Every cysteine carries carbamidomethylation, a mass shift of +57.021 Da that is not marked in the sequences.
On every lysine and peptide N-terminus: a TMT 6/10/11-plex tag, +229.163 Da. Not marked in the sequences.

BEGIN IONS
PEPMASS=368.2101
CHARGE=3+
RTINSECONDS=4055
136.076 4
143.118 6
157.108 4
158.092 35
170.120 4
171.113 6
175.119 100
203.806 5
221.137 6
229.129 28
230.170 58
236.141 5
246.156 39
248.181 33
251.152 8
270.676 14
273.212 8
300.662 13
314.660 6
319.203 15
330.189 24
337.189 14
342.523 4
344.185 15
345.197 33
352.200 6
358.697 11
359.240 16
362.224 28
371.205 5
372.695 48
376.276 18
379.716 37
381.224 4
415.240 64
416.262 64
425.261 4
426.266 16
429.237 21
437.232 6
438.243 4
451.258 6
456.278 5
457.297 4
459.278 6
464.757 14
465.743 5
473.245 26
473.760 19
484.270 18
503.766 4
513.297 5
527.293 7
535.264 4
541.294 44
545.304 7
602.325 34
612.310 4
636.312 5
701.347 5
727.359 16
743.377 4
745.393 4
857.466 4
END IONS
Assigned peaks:
175.119: y1
246.156: y2
359.240: y3
416.262: y4
545.304: y5
602.325: y6
379.716: y7²⁺
345.197: b1
251.152: b2²⁺
344.185: b4²⁺
372.695: b5²⁺
857.466: b6
429.237: b6²⁺
464.757: b7²⁺
157.108: y1-H2O
158.092: y1-NH3
229.129: y2-NH3
527.293: y5-H2O
371.205: y7-NH3²⁺
484.270: b2-NH3
541.294: b3-NH3
727.359: b5-NH3
143.118: internal GL-CO
171.113: internal GL
230.170: intact tag
Best match: DRGEGLAR
P(correct): 0.99
Mods: only the fixed ones
Share of listed intensity explained: 61%
Species: Homo sapiens
Precursor neutral mass: 1101.608 Da

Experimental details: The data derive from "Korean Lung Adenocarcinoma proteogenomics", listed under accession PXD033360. organism=Homo sapiens. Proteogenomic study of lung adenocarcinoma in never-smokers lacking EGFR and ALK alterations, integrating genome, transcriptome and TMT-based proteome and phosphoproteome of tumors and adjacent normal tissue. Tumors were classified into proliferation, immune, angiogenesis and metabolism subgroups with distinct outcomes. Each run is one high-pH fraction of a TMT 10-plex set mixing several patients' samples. Conditions of this sample: material: lung tissue; clinical group: never-smoker lung adenocarcinoma without EGFR or ALK alteration; extract: tryptic peptides, high-pH reversed-phase fraction, global proteome; fraction: 11. Protease for the digest: trypsin. The mass spectrometer used was Q Exactive, with HCD as the fragmentation method.